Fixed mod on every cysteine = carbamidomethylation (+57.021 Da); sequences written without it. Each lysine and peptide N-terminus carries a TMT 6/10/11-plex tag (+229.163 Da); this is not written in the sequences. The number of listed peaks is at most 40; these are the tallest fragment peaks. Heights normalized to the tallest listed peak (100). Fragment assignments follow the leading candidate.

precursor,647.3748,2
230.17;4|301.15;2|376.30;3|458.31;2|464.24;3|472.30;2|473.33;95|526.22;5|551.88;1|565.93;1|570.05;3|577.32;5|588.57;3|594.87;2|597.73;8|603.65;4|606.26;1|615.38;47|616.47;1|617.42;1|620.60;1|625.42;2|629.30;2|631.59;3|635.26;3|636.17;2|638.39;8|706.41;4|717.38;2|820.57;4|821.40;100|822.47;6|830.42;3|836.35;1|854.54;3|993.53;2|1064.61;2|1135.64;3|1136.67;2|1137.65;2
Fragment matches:
- 376.30: y1 +K
- 473.33: y2 +P
- 717.38: y4 +ED
- 830.42: y5 +I
- 993.53: y6 +Y
- 301.15: b1 +A
- 464.24: b2 +Y
- 577.32: b3 +I
- 706.41: b4 +E
- 821.40: b5 +D
- 638.39: precursor-H2O^2
- 822.47: b5 isotope
Best match: AYIEDPK (99%)
Bond coverage: 6 of 6; Specificity: one end was not made by the enzyme

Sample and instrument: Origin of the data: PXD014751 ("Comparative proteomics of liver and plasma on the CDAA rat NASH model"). The sample derives from Rattus norvegicus. Recorded for this sample: strain: Han Wistar (RjHan:WI); time: 12 weeks on diet; diet: CDAA and CSAA animals mixed in one TMT plex. The peptides result from digestion with trypsin. Fragmentation: CID; instrument: Orbitrap Fusion Lumos. Fragment tolerance: 0.5 m/z.